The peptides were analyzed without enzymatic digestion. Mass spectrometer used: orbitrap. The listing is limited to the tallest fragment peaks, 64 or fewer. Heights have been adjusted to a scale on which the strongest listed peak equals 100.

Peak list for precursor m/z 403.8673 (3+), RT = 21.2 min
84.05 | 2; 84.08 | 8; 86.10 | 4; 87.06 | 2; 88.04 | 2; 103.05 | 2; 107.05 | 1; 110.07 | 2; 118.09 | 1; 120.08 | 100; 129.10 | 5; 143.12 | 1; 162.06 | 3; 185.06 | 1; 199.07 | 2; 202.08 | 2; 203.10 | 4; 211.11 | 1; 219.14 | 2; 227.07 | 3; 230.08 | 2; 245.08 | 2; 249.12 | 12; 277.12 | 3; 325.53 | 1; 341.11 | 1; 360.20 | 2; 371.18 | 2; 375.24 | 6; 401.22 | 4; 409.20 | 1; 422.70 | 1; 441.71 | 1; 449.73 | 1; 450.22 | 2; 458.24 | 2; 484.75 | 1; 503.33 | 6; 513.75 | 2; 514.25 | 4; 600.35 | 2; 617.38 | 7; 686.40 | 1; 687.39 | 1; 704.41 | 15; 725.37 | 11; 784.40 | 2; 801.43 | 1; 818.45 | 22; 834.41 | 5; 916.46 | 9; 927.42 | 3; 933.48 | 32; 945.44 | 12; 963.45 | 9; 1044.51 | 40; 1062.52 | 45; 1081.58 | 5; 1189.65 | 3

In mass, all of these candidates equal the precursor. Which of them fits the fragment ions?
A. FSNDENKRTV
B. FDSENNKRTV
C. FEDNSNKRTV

Candidate C.

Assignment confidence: 0.99
Labelled peaks: imm(E-H2O) 84.05 | imm(K-NH3) 84.08 | imm(N) 87.06 | imm(D) 88.04 | y1 118.09 | imm(F) 120.08 | int(NS) 202.08 | y2 219.14 | int(ED-H2O) 227.07 | int(DN) 230.08 | int(ED) 245.08 | a2 249.12 | b2 277.12 | y3 375.24 | y7-NH3++ 401.22 | y8-H2O++ 458.24 | y4 503.33 | y5-NH3 600.35 | y5 617.38 | y6-H2O 686.40 | y6 704.41 | y7-NH3 801.43 | y7 818.45 | y8 933.48 | y9-H2O 1044.51 | y9 1062.52